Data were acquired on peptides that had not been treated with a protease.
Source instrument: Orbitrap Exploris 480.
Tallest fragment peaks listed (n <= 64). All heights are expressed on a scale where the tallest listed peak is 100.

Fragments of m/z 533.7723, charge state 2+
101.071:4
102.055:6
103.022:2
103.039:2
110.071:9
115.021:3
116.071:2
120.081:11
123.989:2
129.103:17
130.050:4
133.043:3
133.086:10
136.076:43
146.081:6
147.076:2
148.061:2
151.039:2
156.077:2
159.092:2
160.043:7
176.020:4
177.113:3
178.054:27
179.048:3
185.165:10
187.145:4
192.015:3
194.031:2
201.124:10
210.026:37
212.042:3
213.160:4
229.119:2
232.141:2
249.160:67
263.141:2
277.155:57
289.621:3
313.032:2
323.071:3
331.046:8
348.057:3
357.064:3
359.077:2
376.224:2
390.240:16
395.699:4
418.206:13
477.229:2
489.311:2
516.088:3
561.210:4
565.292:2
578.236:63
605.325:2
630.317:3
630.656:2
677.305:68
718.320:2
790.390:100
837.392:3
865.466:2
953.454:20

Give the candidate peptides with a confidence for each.
LYLVC[+57.0215]GERG, probability 99%

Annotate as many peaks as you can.
102.06 -> Imm-E; 133.04 -> Imm-C(cam); 136.08 -> Imm-Y; 185.17 -> internal LV-CO; 213.16 -> internal LV; 232.14 -> y2; 249.16 -> a2; 277.16 -> b2; 289.62 -> y5++; 376.22 -> internal YLV; 390.24 -> b3; 395.70 -> y7++; 418.21 -> y4; 477.23 -> y8++; 489.31 -> b4; 561.21 -> y5-NH3; 578.24 -> y5; 677.31 -> y6; 790.39 -> y7; 953.45 -> y8

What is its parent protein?
Insulin, isoform 2 (INS-IGF2, F8WCM5), residues 39 to 47 (shared; other genes: 1).

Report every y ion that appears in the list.
y2, y4, y5, y6, y7 and y8.

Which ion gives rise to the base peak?
The peak at m/z 790.390 is the ion y7, which here means the last 7 residues (LVCGERG), charge 1+.

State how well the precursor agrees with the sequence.
Computed m/z 533.7711, giving +2.2 ppm error.